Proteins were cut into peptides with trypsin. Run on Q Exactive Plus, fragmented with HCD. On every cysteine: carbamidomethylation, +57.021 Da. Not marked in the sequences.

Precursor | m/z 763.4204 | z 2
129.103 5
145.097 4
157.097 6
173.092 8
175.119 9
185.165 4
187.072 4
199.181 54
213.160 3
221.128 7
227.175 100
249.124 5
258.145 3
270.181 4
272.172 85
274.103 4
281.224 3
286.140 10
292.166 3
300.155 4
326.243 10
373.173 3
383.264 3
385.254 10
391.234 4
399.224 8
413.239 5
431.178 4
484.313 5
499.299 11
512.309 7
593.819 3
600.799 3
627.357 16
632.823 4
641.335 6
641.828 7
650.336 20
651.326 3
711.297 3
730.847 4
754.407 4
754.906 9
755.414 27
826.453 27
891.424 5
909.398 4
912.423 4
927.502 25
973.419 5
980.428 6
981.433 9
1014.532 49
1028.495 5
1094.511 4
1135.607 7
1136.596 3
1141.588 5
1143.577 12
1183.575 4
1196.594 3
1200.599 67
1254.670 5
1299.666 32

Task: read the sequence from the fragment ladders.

In neutral form, the 2+ precursor at m/z 763.4204 has a mass of 1524.826 Da.

Starting from water plus a proton (19.018), the y series reads from the C-terminus:
y1 175.119: +156.101 = R
y2 272.172: +97.053 = P
y3 385.254: +113.082 = L/I
y4 499.299: +114.045 = N
y5 627.357: +128.058 = Q
y6 755.414: +128.057 = Q
y7 826.453: +71.039 = A
y8 927.502: +101.049 = T
y9 1014.532: +87.030 = S
y10 1143.577: +129.045 = E
y11 1200.599: +57.022 = G
y12 1299.666: +99.067 = V
From the last y ion up to MH+: 226.17 = a mass that would fit L/I + L/I

b series, N-terminal end first, starting from the mass of a proton (1.007):
b2 227.175: +226.168 = a mass that would fit L/I + L/I
b3 326.243: +99.068 = V
b4 383.264: +57.021 = G
b5 512.309: +129.045 = E
b? 1141.588: +629.279 = an unread stretch
b? 1254.670: +113.082 = L/I
Taking water and the last b ion from MH+ leaves 253.15 = a gap (could be P + R, in either order)

From these steps alone: {226.168}VGESTAQQNLPR. L is written for L/I.

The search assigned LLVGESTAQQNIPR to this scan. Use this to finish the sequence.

Gap 226.168 -> LL (226.168)
Total: 1524.826 Da calculated, 1524.826 Da from the precursor.

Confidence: confident, 99%
Peak labels: 175.119: y1, 272.172: y2, 385.254: y3, 499.299: y4, 627.357: y5, 755.414: y6, 826.453: y7, 927.502: y8, 1014.532: y9, 1143.577: y10, 1200.599: y11, 600.799: y11 2+, 1299.666: y12, 650.336: y12 2+, 227.175: b2, 326.243: b3, 383.264: b4, 512.309: b5, 1141.588: b11, 1254.670: b12, 1183.575: y11-NH3, 641.335: y12-H2O 2+, 641.828: y12-NH3 2+, 199.181: a2, 484.313: a5, 754.906: precursor-NH3 2+, 129.103: internal VG-CO, 145.097: internal TA-CO, 157.097: internal VG, 173.092: internal TA, 185.165: internal LV-CO, 187.072: internal GE, 213.160: internal LV, 270.181: internal LVG, 274.103: internal GES, 286.140: internal VGE, 373.173: internal VGES, 399.224: internal LVGE